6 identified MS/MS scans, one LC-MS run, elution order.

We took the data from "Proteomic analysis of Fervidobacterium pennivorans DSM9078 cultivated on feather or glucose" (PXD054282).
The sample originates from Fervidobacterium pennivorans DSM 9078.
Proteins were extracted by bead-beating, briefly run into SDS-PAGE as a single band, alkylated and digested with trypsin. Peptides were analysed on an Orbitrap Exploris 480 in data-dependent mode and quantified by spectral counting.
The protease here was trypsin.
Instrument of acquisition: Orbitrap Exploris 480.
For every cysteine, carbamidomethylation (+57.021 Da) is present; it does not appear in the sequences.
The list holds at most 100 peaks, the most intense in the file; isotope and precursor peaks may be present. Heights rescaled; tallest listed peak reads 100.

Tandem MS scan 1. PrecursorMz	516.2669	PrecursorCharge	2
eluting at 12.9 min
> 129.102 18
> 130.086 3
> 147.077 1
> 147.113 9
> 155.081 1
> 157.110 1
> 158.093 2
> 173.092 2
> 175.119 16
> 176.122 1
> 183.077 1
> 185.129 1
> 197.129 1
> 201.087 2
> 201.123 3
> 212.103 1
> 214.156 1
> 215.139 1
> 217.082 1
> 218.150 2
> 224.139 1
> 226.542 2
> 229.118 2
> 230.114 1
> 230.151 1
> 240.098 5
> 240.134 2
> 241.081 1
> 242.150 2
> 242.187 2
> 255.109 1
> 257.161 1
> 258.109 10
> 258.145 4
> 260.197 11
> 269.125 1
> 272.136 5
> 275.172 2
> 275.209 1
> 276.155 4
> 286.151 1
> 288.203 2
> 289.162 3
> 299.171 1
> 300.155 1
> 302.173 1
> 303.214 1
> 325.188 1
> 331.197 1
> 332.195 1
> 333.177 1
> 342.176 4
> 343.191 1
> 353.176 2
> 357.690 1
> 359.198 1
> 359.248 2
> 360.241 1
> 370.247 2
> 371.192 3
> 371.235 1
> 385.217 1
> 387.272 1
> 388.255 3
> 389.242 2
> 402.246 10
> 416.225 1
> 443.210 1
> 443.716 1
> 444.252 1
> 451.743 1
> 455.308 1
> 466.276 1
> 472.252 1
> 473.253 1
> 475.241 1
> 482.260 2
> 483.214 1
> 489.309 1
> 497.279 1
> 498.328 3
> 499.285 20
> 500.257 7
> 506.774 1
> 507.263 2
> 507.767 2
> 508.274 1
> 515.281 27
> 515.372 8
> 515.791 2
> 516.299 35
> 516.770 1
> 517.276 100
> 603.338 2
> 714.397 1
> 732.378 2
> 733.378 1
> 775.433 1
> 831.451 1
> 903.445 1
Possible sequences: {"EAVEHYRK": "very likely, 90%"}
Peak identities: 147.113 y1 | 303.214 y2 | 466.276 y3 | 603.338 y4 | 302.173 y4^2 | 732.378 y5 | 831.451 y6 | 416.225 y6^2 | 451.743 y7^2 | 201.087 b2 | 300.155 b3 | 443.210 b7^2 | 129.102 y1-H2O | 130.086 y1-NH3 | 357.690 y5-H2O^2 | 183.077 b2-H2O | 173.092 a2 | 507.263 prec-H2O^2 | 443.716 b7^2+i | 507.767 prec-H2O^2+i | 733.378 y5+i

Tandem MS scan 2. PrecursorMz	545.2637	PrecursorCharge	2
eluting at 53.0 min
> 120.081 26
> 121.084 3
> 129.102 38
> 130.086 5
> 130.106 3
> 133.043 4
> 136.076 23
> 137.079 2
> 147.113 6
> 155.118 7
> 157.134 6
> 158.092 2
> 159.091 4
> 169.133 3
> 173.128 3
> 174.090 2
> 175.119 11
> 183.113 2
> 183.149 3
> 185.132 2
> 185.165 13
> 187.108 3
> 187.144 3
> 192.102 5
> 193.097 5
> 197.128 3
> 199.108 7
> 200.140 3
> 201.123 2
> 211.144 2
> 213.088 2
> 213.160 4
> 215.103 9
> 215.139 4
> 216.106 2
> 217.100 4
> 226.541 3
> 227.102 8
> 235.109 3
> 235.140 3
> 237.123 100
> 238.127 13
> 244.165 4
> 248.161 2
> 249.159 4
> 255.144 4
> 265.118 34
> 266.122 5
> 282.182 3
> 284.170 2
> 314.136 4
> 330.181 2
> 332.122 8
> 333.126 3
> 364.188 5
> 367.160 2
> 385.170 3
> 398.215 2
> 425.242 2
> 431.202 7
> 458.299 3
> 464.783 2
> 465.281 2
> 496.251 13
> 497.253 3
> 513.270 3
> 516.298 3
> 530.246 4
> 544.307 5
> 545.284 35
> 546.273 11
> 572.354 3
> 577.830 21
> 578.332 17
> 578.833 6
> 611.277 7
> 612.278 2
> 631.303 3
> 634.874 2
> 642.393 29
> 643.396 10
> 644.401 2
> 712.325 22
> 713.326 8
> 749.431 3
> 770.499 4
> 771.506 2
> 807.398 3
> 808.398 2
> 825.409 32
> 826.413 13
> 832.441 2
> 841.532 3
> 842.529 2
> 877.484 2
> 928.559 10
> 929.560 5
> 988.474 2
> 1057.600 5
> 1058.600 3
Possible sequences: {"TYLTDFSSR": "near certain, 99%"}
Peak identities: 175.119 y1 | 496.251 y4 | 611.277 y5 | 712.325 y6 | 825.409 y7 | 988.474 y8 | 265.118 b2 | 158.092 y1-NH3 | 807.398 y7-H2O | 237.123 a2 | 187.144 LT-CO internal | 197.128 LT-H2O internal | 215.139 LT internal | 235.109 FS internal | 120.081 imm F | 136.076 imm Y | 121.084 imm F+i | 137.079 imm Y+i | 238.127 a2+i | 266.122 b2+i | 497.253 y4+i | 612.278 y5+i | 713.326 y6+i | 808.398 y7-H2O+i | 826.413 y7+i
Another precursor seems to contribute: TYVIPESAKPISGLR (3+, m/z 544.31): 364.188 b3 | 642.393 y6 | 928.559 y9 | 1057.600 y10

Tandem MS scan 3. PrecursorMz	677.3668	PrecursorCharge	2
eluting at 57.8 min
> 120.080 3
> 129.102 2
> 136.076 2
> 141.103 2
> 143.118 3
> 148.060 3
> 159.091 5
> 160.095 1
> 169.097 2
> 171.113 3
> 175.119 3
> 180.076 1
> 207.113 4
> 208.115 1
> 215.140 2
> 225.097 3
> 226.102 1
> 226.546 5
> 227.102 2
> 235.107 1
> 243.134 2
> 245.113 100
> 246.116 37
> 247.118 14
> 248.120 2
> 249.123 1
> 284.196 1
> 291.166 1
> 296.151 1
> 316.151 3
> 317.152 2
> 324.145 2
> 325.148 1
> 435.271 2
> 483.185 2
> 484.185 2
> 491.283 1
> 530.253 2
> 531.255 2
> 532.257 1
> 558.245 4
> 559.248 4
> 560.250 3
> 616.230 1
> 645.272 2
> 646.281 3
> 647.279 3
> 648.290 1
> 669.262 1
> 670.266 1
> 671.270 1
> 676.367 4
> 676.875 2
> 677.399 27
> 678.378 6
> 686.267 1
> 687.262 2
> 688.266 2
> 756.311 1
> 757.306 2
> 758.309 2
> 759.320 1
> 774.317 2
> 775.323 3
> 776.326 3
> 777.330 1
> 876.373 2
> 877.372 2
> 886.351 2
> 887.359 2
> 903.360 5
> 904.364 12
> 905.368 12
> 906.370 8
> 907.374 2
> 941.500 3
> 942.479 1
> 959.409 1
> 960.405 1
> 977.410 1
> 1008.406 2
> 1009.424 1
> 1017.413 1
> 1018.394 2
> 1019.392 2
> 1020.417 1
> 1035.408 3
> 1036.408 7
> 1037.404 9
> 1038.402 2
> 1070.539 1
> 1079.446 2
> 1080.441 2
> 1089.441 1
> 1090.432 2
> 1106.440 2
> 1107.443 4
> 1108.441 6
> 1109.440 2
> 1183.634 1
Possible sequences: {"AVLESSYLTVSGK": "very likely, 90%"}
Peak identities: 291.166 y3 | 491.283 y5 | 941.500 y9 | 1070.539 y10 | 1183.634 y11 | 171.113 b2 | 284.196 b3 | 129.102 y1-H2O | 143.118 a2 | 136.076 imm Y

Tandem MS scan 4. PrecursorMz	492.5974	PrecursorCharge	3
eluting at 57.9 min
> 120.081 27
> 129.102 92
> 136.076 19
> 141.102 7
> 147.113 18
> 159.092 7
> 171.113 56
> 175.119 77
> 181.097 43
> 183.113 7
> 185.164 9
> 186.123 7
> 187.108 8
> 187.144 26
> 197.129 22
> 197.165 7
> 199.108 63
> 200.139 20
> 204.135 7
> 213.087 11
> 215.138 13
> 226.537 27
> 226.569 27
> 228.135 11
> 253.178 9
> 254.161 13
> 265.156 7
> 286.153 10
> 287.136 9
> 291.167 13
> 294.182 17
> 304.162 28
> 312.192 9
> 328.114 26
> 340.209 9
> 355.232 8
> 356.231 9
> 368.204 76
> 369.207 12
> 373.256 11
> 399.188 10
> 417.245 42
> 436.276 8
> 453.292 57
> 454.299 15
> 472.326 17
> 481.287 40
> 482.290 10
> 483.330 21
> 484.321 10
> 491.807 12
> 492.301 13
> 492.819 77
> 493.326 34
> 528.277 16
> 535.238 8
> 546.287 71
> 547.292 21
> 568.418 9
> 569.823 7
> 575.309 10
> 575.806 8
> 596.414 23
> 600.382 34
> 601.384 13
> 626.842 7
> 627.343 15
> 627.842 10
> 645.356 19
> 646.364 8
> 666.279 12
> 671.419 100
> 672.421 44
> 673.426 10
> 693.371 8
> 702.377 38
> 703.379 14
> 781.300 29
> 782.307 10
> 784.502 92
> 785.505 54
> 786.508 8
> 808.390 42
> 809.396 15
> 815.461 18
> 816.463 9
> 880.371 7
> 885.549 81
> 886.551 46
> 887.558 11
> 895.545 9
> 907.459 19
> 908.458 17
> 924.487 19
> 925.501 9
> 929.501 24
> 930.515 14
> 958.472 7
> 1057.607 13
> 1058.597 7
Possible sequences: {"KIAGLLVDMDESGK": "very likely, 90%"}
Peak identities: 147.113 y1 | 204.135 y2 | 291.167 y3 | 535.238 y5 | 666.279 y6 | 781.300 y7 | 880.371 y8 | 483.330 b5 | 596.414 b6 | 129.102 y1-H2O | 186.123 y2-H2O | 187.108 y2-NH3 | 568.418 a6 | 782.307 y7+i

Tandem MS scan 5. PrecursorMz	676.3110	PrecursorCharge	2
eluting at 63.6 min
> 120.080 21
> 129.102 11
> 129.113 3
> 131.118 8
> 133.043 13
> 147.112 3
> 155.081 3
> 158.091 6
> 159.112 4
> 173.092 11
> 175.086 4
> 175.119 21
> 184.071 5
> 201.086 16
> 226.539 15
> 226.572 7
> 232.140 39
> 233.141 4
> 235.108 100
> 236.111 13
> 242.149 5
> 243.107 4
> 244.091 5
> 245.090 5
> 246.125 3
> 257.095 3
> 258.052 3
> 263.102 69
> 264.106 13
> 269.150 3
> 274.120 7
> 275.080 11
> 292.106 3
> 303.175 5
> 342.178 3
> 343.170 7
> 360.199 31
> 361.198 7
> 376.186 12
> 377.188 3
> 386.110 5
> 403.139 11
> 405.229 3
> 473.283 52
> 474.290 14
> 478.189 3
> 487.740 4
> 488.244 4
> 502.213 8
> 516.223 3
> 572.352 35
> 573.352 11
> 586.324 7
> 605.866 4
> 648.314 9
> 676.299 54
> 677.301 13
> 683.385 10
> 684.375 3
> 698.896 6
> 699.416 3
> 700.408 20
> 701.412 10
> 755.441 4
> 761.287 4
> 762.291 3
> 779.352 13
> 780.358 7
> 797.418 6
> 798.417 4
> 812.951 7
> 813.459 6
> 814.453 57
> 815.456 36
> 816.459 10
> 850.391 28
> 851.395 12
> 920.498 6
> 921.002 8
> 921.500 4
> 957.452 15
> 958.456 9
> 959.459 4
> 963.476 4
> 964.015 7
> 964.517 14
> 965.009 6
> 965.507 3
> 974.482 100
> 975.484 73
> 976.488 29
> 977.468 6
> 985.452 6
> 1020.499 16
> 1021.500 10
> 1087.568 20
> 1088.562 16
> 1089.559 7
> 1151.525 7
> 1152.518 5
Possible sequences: {"AEMGLAMNEMVR": "very likely, 90%"}
Peak identities: 175.119 y1 | 405.229 y3 | 648.314 y5 | 779.352 y6 | 850.391 y7 | 963.476 y8 | 1020.499 y9 | 1151.525 y10 | 201.086 b2 | 158.091 y1-NH3 | 173.092 a2 | 129.113 imm R | 780.358 y6+i | 851.395 y7+i | 1021.500 y9+i | 1152.518 y10+i
Another precursor seems to contribute: DFICNQVLQGR (2+, m/z 675.33): 232.140 y2 | 263.102 b2 | 360.199 y3 | 376.186 b3 | 473.283 y4 | 572.352 y5 | 700.408 y6 | 814.453 y7 | 974.482 y8 | 1087.568 y9

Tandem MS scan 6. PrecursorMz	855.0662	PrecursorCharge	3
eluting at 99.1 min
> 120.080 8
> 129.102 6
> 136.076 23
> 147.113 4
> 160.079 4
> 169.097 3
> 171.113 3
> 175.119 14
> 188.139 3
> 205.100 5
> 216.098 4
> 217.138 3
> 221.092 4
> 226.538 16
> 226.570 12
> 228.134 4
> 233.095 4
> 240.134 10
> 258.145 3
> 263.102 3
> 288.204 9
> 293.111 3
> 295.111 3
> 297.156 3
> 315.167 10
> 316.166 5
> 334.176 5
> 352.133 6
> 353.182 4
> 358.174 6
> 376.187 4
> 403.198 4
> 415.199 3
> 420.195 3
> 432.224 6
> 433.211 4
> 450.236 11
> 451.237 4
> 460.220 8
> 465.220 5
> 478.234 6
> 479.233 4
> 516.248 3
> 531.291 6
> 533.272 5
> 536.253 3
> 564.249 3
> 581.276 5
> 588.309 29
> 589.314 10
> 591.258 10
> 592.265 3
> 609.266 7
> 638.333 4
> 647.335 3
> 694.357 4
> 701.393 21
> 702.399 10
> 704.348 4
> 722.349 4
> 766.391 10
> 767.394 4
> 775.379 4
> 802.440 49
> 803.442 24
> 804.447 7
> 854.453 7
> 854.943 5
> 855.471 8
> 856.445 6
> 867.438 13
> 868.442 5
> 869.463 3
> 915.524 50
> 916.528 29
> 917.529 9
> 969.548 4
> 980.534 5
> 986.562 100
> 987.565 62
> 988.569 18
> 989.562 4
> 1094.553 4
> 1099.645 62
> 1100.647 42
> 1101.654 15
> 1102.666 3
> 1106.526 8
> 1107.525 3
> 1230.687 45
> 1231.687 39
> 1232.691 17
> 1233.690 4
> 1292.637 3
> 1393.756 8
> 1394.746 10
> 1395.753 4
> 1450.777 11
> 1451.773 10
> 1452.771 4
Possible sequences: {"MTYEEWDSVINTNLTGAFNMVK": "very likely, 90%"}
Peak identities: 147.113 y1 | 638.333 y5 | 766.391 y7 | 867.438 y8 | 233.095 b2 | 129.102 y1-H2O | 1292.637 y12-NH3 | 205.100 a2 | 120.080 imm F | 136.076 imm Y | 767.394 y7+i | 868.442 y8+i